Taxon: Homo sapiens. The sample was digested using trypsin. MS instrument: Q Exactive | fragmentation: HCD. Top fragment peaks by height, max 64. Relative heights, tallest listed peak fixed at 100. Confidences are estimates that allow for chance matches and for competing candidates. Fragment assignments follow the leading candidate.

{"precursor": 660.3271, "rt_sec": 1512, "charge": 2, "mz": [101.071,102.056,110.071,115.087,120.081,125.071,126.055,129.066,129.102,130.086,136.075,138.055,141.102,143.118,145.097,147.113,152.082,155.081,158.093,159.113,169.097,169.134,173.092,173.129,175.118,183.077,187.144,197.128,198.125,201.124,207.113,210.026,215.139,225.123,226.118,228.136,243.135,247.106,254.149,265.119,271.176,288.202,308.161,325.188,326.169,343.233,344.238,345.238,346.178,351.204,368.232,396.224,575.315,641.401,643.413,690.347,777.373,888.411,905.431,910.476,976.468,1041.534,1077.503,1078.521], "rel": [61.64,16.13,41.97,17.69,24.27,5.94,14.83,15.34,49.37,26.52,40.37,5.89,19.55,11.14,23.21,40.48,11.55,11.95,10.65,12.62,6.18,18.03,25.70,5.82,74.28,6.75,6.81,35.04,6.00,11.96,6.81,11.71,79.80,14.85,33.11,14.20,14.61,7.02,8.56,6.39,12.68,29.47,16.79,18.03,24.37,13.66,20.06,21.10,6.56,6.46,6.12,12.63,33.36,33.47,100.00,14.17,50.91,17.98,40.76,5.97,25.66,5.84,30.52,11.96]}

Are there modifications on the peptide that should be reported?
Negative.

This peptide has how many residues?
12 residues in total.

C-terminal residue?
Arginine, symbol R.

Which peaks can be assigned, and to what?
101.071 imm. Q
102.056 a1
158.093 y1-NH3
175.118 y1
215.139 a2
225.123 b2-H2O
243.135 b2
271.176 y2-NH3
288.202 y2
326.169 b3-H2O
575.315 y5
690.347 y6
777.373 y7
888.411 y8-NH3
905.431 y8
976.468 y9

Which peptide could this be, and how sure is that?
EITAQSDASEIR
Confidence: 99%

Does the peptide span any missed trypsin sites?
None.

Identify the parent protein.
Circadian locomoter output cycles protein kaput (CLOCK, O15516), residues 86 to 97.

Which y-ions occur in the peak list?
y1, y2, y5, y6, y7, y8 and y9.